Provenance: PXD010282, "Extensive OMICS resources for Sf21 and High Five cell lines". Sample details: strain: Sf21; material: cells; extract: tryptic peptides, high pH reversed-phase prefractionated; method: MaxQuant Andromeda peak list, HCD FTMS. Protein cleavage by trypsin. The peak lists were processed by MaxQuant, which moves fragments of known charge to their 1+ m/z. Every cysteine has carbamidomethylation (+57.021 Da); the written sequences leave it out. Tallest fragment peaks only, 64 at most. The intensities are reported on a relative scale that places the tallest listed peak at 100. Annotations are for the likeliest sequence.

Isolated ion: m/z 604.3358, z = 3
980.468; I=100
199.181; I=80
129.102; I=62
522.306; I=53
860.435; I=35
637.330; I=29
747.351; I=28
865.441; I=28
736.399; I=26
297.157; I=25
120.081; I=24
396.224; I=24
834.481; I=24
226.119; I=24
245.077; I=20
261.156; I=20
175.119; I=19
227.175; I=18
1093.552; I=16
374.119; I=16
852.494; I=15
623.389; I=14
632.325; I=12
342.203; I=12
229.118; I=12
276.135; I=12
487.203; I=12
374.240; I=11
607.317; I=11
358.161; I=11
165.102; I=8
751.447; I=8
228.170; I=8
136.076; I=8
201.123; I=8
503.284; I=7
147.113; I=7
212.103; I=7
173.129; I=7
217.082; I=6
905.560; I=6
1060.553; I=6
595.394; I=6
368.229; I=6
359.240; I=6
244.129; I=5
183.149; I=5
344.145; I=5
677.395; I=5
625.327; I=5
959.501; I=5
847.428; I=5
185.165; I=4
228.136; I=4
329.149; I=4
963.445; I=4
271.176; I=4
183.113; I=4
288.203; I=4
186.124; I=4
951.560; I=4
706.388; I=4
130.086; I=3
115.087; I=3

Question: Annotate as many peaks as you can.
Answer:
147.113 y1+
261.156 y2+
374.240 y3+
503.284 y4+
632.325 y5+
747.351 y6+
860.435 y7+
959.501 y8+
1060.553 y9+
228.170 b2+
623.389 b6+
751.447 b7+
852.494 b8+
951.560 b9+
129.102 y1-H2O+
130.086 y1-NH3+
244.129 y2-NH3+
834.481 b8-H2O+
595.394 a6+
297.157 int(PQA)
358.161 int(IDE)
374.119 int(DEE)
396.224 int(VPQA)
487.203 int(IDEE)
625.327 int(PQAVQT)

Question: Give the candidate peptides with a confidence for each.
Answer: KVPQAVQTVIDEELNK
Posterior probability: 99%
Also possible: n/a

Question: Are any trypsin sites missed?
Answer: Yes, 1; the enzyme did not cut after K1.

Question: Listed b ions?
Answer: b2, b6, b7, b8 and b9.

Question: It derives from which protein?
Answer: Lon protease homolog, mitochondrial (LOC118273902, A0A9R0DBQ1, Spodoptera frugiperda), residues 434 to 449 (other genes whose proteins hold it: 1).